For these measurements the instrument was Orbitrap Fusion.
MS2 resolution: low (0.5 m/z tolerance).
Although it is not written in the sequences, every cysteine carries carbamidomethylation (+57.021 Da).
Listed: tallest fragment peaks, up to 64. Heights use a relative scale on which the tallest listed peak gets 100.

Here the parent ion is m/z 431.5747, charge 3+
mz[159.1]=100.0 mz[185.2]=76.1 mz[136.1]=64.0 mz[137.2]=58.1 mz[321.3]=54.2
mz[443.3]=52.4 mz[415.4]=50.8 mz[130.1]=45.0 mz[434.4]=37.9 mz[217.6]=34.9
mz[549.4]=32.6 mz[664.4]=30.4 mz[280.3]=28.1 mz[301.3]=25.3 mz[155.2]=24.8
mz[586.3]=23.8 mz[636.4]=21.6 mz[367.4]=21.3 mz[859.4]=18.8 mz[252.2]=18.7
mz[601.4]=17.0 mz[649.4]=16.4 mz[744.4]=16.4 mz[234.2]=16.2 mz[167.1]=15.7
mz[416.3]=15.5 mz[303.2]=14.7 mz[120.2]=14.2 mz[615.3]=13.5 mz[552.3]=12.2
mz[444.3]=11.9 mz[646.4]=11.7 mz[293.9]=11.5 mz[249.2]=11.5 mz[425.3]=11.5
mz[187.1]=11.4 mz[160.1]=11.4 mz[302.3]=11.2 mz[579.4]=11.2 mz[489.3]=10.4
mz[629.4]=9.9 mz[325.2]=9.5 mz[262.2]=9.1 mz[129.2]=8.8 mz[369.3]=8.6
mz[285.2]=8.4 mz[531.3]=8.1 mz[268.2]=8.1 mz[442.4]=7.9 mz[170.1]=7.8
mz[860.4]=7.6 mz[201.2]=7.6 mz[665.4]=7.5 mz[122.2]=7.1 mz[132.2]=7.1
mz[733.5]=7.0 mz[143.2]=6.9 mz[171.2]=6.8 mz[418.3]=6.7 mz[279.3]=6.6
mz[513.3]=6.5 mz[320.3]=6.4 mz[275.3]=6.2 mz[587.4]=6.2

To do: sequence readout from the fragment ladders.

In neutral form, the 3+ precursor at m/z 431.5747 has a mass of 1291.702 Da.

From the C-terminus, the y series, with water plus one proton (19.018) as its origin:
y? 185.2: +166.2 = a gap of unknown composition
y? 321.3: +136.1 = a gap of unknown composition
y? 434.4: +113.1 = L/I
y? 549.4: +115.0 = D
y? 664.4: +115.0 = D
From the final y ion to the whole peptide (MH+): 628.3 = a gap of unknown composition

b ions in order from the N-terminus, measured from a proton (1.007):
b? 280.3: +279.3 = a gap of unknown composition
b? 443.3: +163.0 = Y
b? 629.4: +186.1 = W
b? 744.4: +115.0 = D
b? 859.4: +115.0 = D
MH+ minus water minus the last b ion: 415.3 = a gap of unknown composition

What the steps support is <279.3>YWDDL<136.1><166.2>; they leave the rest open. L is written for L/I.

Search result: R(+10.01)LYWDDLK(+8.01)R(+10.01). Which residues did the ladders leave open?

- R(+10.01)L: calculated 279.193, observed 279.3
- K(+8.01): calculated 136.109, observed 136.1
- R(+10.01): calculated 166.109, observed 166.2
The peptide's calculated mass is 1291.703 Da.

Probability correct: 0.99
Labelled peaks: immonium W 159.1, y1 185.2, immonium Y 136.1, y2 321.3, b3 443.3, a3 415.4, y3 434.4, y3^2 217.6, y4 549.4, y5 664.4, b2 280.3, b6 859.4, a2 252.2, b5 744.4, y1-H2O 167.1, y2-H2O 303.2, b3 13C 444.3, y5-H2O 646.4, b3-H2O 425.3, b4 629.4, b2-H2O 262.2, y4-H2O 531.3, b6 13C 860.4, y5 13C 665.4, y4^2 275.3